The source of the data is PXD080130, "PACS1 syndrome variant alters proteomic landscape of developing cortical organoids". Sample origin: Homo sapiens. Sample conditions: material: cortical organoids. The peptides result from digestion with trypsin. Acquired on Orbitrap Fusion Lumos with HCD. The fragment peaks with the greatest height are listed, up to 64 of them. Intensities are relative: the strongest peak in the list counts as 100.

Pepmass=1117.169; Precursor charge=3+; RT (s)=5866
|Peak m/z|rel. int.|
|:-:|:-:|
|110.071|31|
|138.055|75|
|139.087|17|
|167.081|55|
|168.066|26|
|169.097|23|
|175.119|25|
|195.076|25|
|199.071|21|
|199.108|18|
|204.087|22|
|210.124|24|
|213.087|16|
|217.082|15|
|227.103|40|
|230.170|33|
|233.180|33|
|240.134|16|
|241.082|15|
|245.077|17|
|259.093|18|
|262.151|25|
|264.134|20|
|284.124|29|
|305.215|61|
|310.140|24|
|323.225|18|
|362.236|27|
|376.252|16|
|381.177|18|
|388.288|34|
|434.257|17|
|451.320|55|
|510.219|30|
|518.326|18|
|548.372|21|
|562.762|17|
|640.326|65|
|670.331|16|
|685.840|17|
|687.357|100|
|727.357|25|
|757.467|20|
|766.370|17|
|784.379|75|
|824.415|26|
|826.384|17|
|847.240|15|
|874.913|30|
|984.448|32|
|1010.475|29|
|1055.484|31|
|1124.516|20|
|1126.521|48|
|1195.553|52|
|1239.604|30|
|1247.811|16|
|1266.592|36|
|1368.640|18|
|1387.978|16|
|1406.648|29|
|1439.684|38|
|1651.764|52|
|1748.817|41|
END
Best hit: [+304.2071]-GYDSGPEGGAAAS[+79.9663]PPPDAELAAC[+57.0215]HPAAWSR (prob. 99%)
Modified residues: a TMTpro tag on the N-terminus, phosphorylation on S13 and carbamidomethylation on C23
Theoretical neutral mass: 3348.4832 Da
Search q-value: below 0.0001
Observed mass: 3348.485 Da
Order not fixed by the main ion series: Y2-D3, P6-E7, A12-P14, P16-D17, P25-W28
Interpreted peaks:
110.071 imm H
169.097 internal PA
175.119 y1+
199.108 internal PE-CO
213.087 internal PD
227.103 internal PE
240.134 internal PAA
262.151 y2+
284.124 internal GPE
305.215 intact tag
310.140 internal PPD
362.236 b1+
381.177 internal PPDA
510.219 internal PPDAE
640.326 b3+
670.331 y6-NH3+
687.357 y6+
727.357 b4+
766.370 b5-H2O+
784.379 b5+
824.415 y7+
826.384 y15++
874.913 y16++
984.448 y8+
1010.475 b7+
1055.484 y9+
1124.516 b9+
1126.521 y10+
1195.553 b10+
1239.604 y11+
1266.592 b11+
1368.640 y12+
1406.648 b13-H3PO4+
1439.684 y13+
1651.764 y15+
1748.817 y16+